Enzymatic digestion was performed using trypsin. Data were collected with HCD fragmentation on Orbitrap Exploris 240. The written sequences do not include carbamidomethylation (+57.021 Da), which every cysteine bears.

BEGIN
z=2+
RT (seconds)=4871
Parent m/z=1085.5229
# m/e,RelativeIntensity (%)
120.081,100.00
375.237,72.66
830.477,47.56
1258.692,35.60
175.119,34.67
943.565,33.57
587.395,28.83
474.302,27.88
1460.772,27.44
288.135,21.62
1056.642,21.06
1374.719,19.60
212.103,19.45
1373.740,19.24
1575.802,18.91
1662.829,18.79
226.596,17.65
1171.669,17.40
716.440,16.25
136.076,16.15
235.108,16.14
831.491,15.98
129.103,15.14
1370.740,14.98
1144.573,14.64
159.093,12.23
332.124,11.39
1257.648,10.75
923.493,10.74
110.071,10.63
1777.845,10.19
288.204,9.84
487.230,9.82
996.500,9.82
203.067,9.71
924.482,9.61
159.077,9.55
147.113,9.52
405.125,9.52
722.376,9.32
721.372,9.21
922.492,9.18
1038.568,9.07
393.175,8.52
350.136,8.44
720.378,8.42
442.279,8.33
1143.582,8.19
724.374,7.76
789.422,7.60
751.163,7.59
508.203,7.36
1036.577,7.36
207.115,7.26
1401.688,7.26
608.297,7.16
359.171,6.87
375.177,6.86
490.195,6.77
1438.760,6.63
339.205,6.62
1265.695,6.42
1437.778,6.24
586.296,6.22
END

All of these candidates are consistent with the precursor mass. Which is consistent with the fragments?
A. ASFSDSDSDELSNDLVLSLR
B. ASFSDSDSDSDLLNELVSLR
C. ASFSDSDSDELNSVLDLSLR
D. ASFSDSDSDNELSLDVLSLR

Option: B; peptide: ASFSDSDSDSDLLNELVSLR. The counts of b and y ions that match are 13 for A, 19 for B, 13 for C and 13 for D.

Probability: 0.99
Ion assignments:
120.081	imm(F)
159.077	b(2)
175.119	y(1)
203.067	SD internal
207.115	SF-CO internal
235.108	SF internal
288.135	b(3)-H2O
288.204	y(2)
332.124	FSD-H2O internal
350.136	FSD internal
375.237	y(3)
393.175	b(4)
405.125	SDSD internal
474.302	y(4)
490.195	b(5)-H2O
508.203	b(5)
587.395	y(5)
716.440	y(6)
722.376	y(13)-NH3²⁺
830.477	y(7)
943.565	y(8)
1056.642	y(9)
1171.669	y(10)
1258.692	y(11)
1373.740	y(12)
1460.772	y(13)
1575.802	y(14)
1662.829	y(15)
1777.845	y(16)